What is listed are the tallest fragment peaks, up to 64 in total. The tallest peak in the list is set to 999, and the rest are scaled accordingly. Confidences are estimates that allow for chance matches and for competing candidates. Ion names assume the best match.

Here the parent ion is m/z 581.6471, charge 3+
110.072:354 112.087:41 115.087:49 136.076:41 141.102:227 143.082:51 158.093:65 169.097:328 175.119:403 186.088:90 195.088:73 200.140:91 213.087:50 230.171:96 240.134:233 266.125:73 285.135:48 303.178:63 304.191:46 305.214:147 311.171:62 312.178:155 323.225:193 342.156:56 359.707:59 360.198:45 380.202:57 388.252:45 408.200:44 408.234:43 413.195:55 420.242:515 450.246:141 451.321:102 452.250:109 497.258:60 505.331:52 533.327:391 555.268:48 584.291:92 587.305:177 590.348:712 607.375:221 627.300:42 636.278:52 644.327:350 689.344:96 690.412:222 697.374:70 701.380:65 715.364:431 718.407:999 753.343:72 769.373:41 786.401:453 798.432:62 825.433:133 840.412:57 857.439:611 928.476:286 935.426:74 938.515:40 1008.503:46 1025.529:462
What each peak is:
ion	m/z
y_1 +R	175.119
y_2 +Q	303.178
y_3 +F	450.246
y_4 +H	587.305
y_5 +G	644.327
y_6 +A	715.364
y_7 +A	786.401
y_8 +A	857.439
y_9 +A	928.476
y_10 +P	1025.529
b_1 +(tmtpro)-D	420.242
b_2 +L	533.327
b_3 +G	590.348
b_4 +Q	718.407
y_1-17	158.093
y_5-17	627.300
y_7-17	769.373
y_8-17	840.412
y_10-17	1008.503
b_4-17	701.380
b_5-17	798.432
a_2	505.331
a_4	690.412
internal-AA-28	115.087
internal-PA-28	141.102
internal-AA	143.082
internal-PA	169.097
internal-GQ	186.088
internal-GH	195.088
internal-PAA	240.134
internal-AGH	266.125
internal-HF	285.135
internal-PAAA	311.171
internal-GHF	342.156
internal-HFQ	413.195
imm. H	110.072
imm. R-17	112.087
intact tag	305.214
Top hit: (tmtpro)-DLGQPAAAAGHFQR
ID confidence: near certain
Mods: a TMTpro tag on the N-terminus; Calculated monoisotopic mass: 1741.9185 Da; Intensity explained: 80%; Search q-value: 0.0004; Protein match: 40-kDa huntingtin-associated protein (F8A1, P23610); Observed mass: 1741.919 Da

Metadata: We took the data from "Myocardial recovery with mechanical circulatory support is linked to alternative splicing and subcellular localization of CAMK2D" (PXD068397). Source species: Homo sapiens. Protease for the digest: trypsin. Mass spectrometer used: Q Exactive HF-X. Charge deconvolution was applied to those fragments whose charge was readable.